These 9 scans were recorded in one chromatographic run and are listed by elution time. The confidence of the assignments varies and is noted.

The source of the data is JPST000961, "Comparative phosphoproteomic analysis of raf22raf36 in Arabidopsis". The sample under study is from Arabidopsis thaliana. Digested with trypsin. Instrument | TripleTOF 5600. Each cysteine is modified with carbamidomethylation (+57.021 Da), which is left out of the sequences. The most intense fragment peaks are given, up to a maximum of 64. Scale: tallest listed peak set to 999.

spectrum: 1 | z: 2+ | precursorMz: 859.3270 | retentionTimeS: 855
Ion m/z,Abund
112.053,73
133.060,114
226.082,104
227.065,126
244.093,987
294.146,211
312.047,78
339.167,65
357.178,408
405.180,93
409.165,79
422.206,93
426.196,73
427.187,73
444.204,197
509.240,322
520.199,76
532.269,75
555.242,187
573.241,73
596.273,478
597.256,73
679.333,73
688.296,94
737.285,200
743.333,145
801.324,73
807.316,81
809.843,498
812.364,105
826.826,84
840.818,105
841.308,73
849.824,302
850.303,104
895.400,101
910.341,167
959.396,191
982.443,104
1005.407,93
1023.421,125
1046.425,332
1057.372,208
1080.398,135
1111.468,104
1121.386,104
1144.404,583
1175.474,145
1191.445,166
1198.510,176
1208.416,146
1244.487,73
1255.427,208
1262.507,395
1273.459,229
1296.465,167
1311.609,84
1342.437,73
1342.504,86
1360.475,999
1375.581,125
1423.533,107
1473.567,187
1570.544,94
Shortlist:
#1 NEISYGQRES[+79.9663]MS[+79.9663]R isolated at M+1 - 45%
#2 NEISY[+79.9663]GQRESMS[+79.9663]R isolated at M+1 - 10%
#3 other - 45%
The doubt is over which residue is modified.
Fragment ions, assuming the first: b2-18 (226.082); b2-17 (227.065); b2 (244.093); b3-18 (339.167); b3 (357.178); b4-18 (426.196); b4-17 (427.187); b4 (444.204); y11-98^2+ (688.296); y11^2+ (737.285); precursor-98^2+ (809.843); precursor-18^2+ (849.824); precursor-17^2+ (850.303); y9-98 (1175.474); b10 (1244.487); y9-18 (1255.427); y10-98 (1262.507); y9 (1273.459); y10 (1360.475); y11-98 (1375.581); y11 (1473.567)

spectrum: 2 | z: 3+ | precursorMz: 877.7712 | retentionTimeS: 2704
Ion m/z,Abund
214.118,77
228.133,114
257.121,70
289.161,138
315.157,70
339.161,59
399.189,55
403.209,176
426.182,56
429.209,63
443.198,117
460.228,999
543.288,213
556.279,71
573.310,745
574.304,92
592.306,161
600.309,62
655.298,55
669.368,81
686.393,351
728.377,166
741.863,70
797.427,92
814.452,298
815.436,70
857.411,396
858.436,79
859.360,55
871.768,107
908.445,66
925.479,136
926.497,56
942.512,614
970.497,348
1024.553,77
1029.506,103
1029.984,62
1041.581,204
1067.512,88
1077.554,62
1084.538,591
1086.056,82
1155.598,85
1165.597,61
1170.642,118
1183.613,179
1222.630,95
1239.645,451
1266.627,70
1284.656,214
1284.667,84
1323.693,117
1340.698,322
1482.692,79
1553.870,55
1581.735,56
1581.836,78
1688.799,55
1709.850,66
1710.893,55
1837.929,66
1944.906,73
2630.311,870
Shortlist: not identified

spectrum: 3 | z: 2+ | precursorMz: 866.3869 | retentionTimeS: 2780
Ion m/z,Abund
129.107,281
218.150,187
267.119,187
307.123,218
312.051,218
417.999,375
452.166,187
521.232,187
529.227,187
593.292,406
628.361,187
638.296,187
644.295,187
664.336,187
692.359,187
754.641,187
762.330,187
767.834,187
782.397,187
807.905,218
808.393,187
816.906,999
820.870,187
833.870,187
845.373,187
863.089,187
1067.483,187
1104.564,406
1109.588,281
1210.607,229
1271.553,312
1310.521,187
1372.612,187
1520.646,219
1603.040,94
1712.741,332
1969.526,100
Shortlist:
#1 DDKTS[+79.9663]PDSIVM[+15.9949]VEAK isolated at M+1 - 50%
#2 other - 50%
Fragment ions: y2 (218.150); b5-98 (529.227); y5 (593.292); y6-64 (628.361); y6 (692.359); precursor-98^2+ (816.906); y10 (1104.564); y11 (1271.553); y12 (1372.612); b14-64 (1520.646)

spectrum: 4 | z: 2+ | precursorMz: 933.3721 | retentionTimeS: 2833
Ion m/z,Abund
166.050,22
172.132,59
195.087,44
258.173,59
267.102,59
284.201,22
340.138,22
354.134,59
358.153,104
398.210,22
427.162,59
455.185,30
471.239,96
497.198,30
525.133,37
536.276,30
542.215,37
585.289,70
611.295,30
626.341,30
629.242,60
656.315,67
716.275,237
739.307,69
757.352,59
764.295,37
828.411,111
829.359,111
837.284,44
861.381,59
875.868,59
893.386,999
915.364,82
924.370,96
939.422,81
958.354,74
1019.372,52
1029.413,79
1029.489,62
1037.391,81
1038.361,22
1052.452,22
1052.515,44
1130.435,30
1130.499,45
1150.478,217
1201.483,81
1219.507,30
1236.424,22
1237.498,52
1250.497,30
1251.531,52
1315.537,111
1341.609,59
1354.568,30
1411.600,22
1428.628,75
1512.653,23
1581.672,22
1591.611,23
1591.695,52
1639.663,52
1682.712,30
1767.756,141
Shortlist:
#1 DNNT[+79.9663]PSQSIISSSTSTM[+15.9949] - 98%
Fragment ions: y1 (166.050); y2 (267.102); y3 (354.134); b4-98 (427.162); y4 (455.185); b4 (525.133); y5 (542.215); y6 (629.242); y7 (716.275); b7-98 (739.307); y8 (829.359); b7 (837.284); precursor-18^2+ (924.370); b9-98 (939.422); b9-18 (1019.372); y10 (1029.489); b9 (1037.391); b10-98 (1052.515); b10 (1150.478); b11-18 (1219.507); b11 (1237.498); y13 (1341.609); b13 (1411.600); b15-18 (1581.672); b16-18 (1682.712)

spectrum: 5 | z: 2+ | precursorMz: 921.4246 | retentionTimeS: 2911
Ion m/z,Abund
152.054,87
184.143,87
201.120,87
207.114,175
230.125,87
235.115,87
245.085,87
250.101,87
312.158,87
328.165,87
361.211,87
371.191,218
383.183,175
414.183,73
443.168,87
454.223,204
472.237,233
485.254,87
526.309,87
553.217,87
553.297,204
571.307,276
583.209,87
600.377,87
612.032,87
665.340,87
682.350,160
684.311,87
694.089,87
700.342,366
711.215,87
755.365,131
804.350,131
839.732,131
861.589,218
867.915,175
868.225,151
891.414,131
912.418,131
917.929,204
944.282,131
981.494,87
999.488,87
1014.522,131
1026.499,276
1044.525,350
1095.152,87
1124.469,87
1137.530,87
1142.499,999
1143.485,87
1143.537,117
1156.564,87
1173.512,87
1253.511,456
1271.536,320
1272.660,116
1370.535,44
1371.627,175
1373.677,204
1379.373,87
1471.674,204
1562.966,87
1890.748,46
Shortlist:
#1 AAVETVEPTTDS[+79.9663]SIVDK - 40%
#2 AAVETVEPTTDSS[+79.9663]IVDK - 35%
#3 AAVETVEPTT[+79.9663]DSSIVDK - 10%
#4 other - 15%
The doubt is over which residue is modified.
Fragment ions, assuming the first: y3 (361.211); b4 (371.191); b5-18 (454.223); b5 (472.237); b6-18 (553.297); b6 (571.307); b7-18 (682.350); b7 (700.342); precursor-18^2+ (912.418); b10-18 (981.494); b10 (999.488); y10-98 (1044.525); y10-18 (1124.469); y10 (1142.499); y11-18 (1253.511); y11 (1271.536); y13-98 (1373.677); y13 (1471.674)

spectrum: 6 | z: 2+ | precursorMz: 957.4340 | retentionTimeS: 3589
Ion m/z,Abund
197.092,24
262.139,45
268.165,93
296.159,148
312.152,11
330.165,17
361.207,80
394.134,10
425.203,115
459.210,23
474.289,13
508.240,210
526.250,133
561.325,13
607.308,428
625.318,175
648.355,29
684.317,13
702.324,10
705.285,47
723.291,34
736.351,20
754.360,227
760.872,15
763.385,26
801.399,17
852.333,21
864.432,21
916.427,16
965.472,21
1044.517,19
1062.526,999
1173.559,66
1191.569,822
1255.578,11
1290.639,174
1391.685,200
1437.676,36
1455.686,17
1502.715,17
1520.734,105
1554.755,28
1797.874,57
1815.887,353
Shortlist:
#1 AAAVET[+79.9663]VEPTTDSSIVDK isolated at M+1 - 90%
Fragment ions: y2 (262.139); y3 (361.207); y4 (474.289); y5 (561.325); y6 (648.355); y7 (763.385); y15-98^2+ (801.399); y8 (864.432); y9 (965.472); y10-18 (1044.517); y10 (1062.526); y11-18 (1173.559); y11 (1191.569); y12 (1290.639); y14-98 (1502.715)

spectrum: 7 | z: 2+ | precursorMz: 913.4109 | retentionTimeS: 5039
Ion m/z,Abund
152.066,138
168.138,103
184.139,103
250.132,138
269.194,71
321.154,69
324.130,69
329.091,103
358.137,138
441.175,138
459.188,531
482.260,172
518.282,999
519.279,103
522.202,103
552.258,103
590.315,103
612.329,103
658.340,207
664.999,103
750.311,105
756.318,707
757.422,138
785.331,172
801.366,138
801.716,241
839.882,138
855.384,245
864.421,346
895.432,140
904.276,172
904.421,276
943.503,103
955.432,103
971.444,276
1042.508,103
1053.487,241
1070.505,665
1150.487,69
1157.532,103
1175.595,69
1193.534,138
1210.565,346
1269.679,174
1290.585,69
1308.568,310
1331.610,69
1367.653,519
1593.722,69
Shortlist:
#1 DNQTPTQSVVS[+79.9663]APTSTL - 80%
#2 other - 20%
Fragment ions: b3 (358.137); b4-18 (441.175); b4 (459.188); y5 (518.282); y7-98 (658.340); y7 (756.318); y8-98 (757.422); b7 (785.331); y8 (855.384); precursor-98^2+ (864.421); precursor-18^2+ (904.421); y10-98 (943.503); b9 (971.444); b10-17 (1053.487); b10 (1070.505); b12-98 (1210.565); y13-98 (1269.679); b12 (1308.568); y13 (1367.653)

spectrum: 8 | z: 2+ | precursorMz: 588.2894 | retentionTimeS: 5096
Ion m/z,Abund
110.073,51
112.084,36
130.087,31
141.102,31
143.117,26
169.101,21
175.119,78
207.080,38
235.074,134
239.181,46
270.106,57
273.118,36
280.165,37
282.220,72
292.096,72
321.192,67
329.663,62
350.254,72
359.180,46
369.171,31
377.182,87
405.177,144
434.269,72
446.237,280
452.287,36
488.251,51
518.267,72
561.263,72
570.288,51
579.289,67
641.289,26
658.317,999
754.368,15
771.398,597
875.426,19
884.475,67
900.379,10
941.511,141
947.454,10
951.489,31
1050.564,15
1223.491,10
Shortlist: none found

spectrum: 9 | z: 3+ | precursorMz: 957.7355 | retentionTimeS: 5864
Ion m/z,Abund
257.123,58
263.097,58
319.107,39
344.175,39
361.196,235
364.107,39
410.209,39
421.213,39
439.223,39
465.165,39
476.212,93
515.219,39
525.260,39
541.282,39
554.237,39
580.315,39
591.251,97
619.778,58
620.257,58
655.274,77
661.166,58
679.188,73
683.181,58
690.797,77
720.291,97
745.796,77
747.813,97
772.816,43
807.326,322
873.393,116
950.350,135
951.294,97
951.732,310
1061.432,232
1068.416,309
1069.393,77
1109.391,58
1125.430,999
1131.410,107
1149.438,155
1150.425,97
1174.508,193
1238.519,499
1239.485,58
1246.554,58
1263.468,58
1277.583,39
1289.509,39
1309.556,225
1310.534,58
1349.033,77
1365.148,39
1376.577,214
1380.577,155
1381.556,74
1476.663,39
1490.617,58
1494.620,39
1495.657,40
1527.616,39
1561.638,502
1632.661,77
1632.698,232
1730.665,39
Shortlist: no reliable match